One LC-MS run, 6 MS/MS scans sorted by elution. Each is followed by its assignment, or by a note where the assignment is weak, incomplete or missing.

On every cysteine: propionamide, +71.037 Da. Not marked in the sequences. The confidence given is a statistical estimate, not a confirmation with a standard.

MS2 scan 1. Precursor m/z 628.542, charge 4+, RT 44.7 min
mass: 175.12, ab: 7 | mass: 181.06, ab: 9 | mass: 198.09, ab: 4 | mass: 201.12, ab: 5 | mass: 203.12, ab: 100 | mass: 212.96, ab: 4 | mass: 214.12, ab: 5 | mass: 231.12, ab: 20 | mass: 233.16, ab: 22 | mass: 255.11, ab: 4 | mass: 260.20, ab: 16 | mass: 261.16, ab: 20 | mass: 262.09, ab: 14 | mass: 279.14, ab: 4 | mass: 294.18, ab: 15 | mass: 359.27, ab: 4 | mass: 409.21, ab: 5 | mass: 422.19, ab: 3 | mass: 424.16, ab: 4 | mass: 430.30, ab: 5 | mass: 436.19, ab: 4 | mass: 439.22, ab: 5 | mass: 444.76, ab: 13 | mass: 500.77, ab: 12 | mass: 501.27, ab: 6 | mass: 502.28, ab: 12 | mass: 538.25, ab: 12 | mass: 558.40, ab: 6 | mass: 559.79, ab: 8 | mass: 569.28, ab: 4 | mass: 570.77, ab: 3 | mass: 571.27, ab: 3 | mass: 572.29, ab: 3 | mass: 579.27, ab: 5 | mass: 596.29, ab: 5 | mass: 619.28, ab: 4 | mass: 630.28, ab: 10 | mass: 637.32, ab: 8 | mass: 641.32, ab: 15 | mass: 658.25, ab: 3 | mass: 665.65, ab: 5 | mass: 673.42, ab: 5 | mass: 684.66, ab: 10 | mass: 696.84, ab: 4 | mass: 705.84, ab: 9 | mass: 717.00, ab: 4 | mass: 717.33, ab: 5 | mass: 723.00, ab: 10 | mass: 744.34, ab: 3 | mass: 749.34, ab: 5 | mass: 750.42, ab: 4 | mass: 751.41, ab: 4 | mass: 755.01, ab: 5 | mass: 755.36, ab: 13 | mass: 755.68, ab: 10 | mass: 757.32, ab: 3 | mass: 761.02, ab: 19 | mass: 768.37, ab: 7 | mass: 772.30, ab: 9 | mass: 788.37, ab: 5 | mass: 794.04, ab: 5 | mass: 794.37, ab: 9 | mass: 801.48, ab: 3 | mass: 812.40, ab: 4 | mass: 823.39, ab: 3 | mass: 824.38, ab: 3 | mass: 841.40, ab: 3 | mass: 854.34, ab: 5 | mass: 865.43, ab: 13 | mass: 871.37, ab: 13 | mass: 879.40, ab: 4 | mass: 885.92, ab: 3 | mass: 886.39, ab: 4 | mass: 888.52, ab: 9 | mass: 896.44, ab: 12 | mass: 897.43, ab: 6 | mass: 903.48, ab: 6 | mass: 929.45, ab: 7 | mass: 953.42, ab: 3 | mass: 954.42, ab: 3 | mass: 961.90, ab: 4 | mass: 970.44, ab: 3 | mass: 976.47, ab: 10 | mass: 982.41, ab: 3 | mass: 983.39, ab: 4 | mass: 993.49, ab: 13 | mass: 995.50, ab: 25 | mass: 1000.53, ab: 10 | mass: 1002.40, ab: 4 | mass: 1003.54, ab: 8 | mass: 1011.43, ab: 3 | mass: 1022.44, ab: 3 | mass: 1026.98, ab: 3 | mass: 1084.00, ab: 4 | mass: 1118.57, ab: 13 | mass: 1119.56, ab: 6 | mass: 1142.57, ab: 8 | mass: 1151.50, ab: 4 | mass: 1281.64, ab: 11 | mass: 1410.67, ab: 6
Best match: MVNN(deam)GHSFNVEYDDSQDKAVLK
How sure: 0.80
Alternative assignments: MVN(deam)NGHSFNVEYDDSQDKAVLK (0.05)
The site of the modification is ambiguous.
Observed mass: 2510.139 Da
Fragment matches (top candidate): a2 203.12; b2 231.12; y20^3 761.02; y2 260.20; y11^2 641.32; y10 1118.57; y8^2 444.76; y9^2 502.28; y11 1281.64; y19^3 723.00; y18^3 684.66; y8 888.52; y12^2 705.84; y21^3+i 794.37; y9 1003.54; y10^2 559.79; y16^2 929.45; y5 558.40; y12 1410.67; y17^3 665.65; internal VN 214.12; y6 673.42; y21^3 794.04; y4 430.30; y12-18^2 696.84; internal NN(deam)GH 424.16; y3 359.27; b9 1002.40; y19^2 1084.00; y14^2 812.40; y7 801.48; y15^2 885.92

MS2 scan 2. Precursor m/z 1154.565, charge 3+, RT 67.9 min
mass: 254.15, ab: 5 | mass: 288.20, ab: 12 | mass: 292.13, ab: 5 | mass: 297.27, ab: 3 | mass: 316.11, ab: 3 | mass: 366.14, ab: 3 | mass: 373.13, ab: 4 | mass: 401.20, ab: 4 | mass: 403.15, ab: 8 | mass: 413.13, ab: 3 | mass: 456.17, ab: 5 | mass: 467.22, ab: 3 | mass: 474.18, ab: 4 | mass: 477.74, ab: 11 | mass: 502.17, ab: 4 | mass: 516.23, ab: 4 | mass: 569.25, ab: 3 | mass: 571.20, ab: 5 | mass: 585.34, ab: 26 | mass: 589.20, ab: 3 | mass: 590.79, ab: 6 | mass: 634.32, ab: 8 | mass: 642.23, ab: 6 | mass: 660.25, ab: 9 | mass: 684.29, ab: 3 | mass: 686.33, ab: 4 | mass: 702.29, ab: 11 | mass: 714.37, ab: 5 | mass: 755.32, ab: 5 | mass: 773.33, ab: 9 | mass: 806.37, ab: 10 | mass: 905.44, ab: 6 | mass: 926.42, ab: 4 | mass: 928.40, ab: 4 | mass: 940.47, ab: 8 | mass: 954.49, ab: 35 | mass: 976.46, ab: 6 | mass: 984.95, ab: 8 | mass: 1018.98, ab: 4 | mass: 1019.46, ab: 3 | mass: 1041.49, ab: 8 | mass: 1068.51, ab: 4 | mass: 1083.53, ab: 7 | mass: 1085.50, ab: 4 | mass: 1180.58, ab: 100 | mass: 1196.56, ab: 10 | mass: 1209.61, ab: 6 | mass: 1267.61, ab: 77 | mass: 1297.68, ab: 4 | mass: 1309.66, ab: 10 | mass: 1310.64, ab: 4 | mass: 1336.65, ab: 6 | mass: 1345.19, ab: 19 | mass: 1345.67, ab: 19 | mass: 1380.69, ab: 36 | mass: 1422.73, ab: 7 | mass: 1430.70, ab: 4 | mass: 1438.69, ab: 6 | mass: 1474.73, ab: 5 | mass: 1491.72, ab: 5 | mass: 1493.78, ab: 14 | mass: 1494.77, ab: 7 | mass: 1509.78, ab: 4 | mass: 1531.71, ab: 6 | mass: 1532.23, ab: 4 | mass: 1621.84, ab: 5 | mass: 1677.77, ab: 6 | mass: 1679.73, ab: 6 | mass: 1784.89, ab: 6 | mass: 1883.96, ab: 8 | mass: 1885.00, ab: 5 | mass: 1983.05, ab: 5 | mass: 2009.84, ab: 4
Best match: ISAEDADAPSSPNSHVVYQLLSPEPE(me)EPAELR
How sure: 0.85
Alternative assignments: other (0.15)
Intensity explained: 68% | Observed mass: 3460.673 Da | Stretches of unproven order: I1-E4, A6-D7, P9-S11, P12-H15, P25-E26, P28-E30, L31-R32
Fragment matches: y10 1180.58; y11 1267.61; y12 1380.69; y8 954.49; y5 585.34; y24^2 1345.19; y13 1493.78; y2 288.20; b7 702.29; y8^2 477.74; b8 773.33; b19^2 984.95; y11^2 634.32; b20^2 1041.49; y16 1883.96; internal SAED 403.15; y9 1083.53; y15 1784.89; y24-17^2 1336.65; y10^2 590.79; b17 1677.77; y21^2 1209.61; b3-18 254.15; internal YQ 292.13; b8-18 755.32; y14 1621.84; y6 714.37; y17 1983.05; b4 401.20; b5 516.23; b7-18 684.29; b6-18 569.25

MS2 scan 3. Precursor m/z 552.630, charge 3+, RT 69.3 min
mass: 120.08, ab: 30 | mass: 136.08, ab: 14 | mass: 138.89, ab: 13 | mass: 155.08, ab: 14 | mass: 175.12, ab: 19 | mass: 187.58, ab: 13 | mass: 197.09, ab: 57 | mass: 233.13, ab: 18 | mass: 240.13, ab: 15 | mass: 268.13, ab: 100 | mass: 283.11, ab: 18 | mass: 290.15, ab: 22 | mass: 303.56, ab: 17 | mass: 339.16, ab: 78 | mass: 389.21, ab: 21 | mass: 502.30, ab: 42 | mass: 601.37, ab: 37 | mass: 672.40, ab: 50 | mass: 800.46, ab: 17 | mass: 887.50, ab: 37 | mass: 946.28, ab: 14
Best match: (fo)-APAAIGPYSQAVLVDR
How sure: 0.85
Alternative assignments: other (0.15)
Intensity explained: 81% | Observed mass: 1654.868 Da | Stretches of unproven order: A1-P2, I5-Y8
Fragment matches: b3 268.13; b4 339.16; b2 197.09; y6 672.40; y4 502.30; y8 887.50; y5 601.37; y2 290.15; y3 389.21; y1 175.12; y7 800.46; a3 240.13; imm(Y) 136.08; internal GP 155.08

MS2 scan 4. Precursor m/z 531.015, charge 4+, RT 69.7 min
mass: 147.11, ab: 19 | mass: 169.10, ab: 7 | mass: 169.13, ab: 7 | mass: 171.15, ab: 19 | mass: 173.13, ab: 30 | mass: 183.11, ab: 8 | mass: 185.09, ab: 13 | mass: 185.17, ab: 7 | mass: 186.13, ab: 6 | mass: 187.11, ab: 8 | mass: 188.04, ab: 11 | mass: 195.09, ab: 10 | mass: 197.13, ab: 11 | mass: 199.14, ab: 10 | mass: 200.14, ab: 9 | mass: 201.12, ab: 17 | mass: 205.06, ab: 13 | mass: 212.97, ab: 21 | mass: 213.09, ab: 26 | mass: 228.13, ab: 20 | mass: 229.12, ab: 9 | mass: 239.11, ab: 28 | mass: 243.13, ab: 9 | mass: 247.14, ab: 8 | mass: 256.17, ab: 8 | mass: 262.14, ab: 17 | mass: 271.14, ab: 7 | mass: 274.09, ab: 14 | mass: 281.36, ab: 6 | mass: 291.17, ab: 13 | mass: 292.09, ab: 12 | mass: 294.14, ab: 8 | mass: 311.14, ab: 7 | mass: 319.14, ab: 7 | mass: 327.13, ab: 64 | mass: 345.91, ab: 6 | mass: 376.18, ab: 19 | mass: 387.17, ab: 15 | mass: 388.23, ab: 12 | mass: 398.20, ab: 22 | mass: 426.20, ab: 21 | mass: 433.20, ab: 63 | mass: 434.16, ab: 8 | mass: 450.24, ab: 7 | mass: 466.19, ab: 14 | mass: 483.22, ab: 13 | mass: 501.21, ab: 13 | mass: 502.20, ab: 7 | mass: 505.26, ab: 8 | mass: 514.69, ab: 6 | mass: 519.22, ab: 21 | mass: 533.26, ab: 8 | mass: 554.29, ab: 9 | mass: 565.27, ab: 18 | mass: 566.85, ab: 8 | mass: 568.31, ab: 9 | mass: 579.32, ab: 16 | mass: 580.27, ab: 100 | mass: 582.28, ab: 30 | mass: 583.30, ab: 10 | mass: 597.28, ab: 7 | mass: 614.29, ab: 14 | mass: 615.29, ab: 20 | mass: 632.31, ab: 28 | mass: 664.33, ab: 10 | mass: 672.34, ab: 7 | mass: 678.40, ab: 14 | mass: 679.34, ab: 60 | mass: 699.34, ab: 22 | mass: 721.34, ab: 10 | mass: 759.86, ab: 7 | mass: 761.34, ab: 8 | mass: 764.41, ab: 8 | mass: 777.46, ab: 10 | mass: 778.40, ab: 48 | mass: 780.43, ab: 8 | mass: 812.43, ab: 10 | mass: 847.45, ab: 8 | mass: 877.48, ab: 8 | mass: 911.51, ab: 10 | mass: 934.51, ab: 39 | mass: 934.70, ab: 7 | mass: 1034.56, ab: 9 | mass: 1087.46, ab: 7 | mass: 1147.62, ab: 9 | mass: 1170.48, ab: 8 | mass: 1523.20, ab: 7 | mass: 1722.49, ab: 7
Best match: GM(ox)SLNLEPDNVGVVVFGNDK with an M+1 precursor
How sure: 0.99
Intensity explained: 62% | Observed mass: 2120.031 Da (M+1 peak) | Stretches of unproven order: G1-M2, L4-N5, P8-D9
Fragment matches: y5 580.27; internal PDN 327.13; y4 433.20; y6 679.34; y7 778.40; y9 934.51; internal SL-28 173.13; b6 632.31; internal PD 213.09; internal PDNV 426.20; b5 519.22; b6-17 615.29; internal LN 228.13; internal VV-28 171.15; y1 147.11; y3 376.18; y2 262.14; internal SL 201.12; b4-18 387.17; b6-18 614.29; b3-18 274.09; b2 205.06; internal PD-28 185.09; b5-18 501.21; internal PDNVG 483.22; b3 292.09; internal VV 199.14; internal LN-28 200.14; internal LE 243.13; y11 1147.62; b6-64 568.31; internal VGV 256.17; internal SL-18 183.11; y8 877.48; internal VF 247.14; b7 761.34; b10 1087.46; b5-17 502.20; internal FGN 319.14

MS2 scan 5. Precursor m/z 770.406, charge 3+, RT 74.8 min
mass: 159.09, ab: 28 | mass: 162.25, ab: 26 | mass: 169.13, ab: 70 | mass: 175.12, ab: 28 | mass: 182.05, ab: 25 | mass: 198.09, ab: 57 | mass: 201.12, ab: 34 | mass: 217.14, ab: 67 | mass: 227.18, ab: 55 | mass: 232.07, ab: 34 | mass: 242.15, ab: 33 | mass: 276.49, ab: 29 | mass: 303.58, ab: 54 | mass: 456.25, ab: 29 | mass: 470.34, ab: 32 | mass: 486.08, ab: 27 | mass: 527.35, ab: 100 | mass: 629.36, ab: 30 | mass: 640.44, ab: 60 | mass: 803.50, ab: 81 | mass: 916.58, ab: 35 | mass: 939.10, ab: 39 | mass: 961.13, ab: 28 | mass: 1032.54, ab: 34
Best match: GCASTGVIMSVNNSLYLGPILK with an M+1 precursor
How sure: 0.85
Alternative assignments: other (0.15)
Intensity explained: 33% | Observed mass: 2308.196 Da (M+1 peak) | Stretches of unproven order: G1-C2, A3-S14, P19-K22
Fragment matches: y5 527.35; y7 803.50; y6 640.44; y8 916.58; b2 232.07; y4 470.34

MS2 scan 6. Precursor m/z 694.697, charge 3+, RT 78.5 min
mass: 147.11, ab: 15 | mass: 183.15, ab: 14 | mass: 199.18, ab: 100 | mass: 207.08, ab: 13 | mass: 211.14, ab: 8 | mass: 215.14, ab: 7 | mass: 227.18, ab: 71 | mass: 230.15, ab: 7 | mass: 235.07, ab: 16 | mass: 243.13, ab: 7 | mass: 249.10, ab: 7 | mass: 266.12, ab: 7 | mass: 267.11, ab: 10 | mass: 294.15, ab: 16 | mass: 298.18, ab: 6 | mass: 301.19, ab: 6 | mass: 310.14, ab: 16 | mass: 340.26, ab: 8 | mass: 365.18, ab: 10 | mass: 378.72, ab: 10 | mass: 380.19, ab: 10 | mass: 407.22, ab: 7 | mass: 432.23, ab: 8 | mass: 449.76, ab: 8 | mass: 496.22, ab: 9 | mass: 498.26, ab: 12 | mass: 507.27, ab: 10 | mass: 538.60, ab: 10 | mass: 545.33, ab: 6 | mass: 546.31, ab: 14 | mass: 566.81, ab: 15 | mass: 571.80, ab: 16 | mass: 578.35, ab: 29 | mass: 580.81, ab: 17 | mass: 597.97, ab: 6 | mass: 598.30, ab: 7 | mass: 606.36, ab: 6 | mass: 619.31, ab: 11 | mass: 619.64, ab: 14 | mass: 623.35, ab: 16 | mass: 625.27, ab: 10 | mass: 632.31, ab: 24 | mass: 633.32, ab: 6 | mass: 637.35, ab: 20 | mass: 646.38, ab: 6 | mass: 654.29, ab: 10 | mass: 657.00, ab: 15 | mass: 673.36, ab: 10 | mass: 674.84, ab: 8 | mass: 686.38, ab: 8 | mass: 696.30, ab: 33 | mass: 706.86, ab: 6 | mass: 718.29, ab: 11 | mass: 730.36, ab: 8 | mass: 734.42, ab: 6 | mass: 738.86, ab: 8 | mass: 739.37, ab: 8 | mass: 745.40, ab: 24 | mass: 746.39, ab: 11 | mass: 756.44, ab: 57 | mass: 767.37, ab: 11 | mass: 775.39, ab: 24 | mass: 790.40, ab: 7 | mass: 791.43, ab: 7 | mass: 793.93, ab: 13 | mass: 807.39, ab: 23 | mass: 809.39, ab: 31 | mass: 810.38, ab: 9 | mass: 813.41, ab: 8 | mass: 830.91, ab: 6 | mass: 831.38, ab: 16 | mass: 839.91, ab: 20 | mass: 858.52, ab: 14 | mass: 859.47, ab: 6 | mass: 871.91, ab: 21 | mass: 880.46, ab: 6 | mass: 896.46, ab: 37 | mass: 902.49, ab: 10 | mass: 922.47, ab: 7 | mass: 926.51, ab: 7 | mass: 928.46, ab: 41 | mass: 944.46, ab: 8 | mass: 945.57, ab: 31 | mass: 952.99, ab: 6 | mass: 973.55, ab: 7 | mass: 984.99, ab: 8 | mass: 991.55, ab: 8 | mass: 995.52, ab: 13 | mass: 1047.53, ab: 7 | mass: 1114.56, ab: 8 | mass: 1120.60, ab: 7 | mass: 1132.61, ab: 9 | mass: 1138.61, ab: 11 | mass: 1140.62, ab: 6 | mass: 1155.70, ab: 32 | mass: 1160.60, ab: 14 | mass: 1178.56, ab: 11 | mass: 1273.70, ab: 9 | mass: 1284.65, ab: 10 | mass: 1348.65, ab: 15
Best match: no reliable match
Observed mass: 2081.069 Da

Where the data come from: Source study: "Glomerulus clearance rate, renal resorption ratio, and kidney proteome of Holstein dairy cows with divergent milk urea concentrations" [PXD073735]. The sample is from Bos taurus. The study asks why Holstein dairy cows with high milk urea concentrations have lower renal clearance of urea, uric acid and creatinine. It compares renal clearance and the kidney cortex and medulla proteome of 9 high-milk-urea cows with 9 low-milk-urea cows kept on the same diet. Recorded for this sample: strain: German Holstein; material: kidney cortex and medulla; medium: total mixed ration, 15% crude protein. The protease used was trypsin. Instrument | Q Exactive HF.